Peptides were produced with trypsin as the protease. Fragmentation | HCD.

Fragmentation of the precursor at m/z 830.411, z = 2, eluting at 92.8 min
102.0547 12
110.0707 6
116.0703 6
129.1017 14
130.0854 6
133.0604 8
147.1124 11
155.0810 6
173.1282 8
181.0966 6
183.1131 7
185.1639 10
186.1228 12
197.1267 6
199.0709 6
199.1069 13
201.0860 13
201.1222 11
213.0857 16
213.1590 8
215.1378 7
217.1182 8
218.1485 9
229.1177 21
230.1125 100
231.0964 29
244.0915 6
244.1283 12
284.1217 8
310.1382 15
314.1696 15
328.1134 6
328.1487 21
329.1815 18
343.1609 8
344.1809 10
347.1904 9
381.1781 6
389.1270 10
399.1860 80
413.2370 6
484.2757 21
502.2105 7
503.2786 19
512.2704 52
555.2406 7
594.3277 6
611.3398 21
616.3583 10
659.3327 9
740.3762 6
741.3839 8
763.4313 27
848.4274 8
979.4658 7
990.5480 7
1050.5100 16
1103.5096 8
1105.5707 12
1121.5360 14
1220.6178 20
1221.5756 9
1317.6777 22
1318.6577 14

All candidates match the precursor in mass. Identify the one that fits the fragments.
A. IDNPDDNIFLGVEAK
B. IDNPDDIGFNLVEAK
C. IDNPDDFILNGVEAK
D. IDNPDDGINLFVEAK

The answer is A, IDNPDDNIFLGVEAK. Looking at matched b and y ions, we get 14 for A, 11 for B, 12 for C and 11 for D.

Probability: 90%
Peak annotations:
mz,ion
102.0547,imm. E
129.1017,y1-H2O
130.0854,y1-NH3
147.1124,y1
201.1222,a2
218.1485,y2
229.1177,b2
328.1134,internal PDD
329.1815,y3-H2O
343.1609,b3
347.1904,y3
503.2786,y5
555.2406,b5
616.3583,y6
659.3327,y12^2
763.4313,y7
990.5480,y9
1105.5707,y10
1220.6178,y11
1317.6777,y12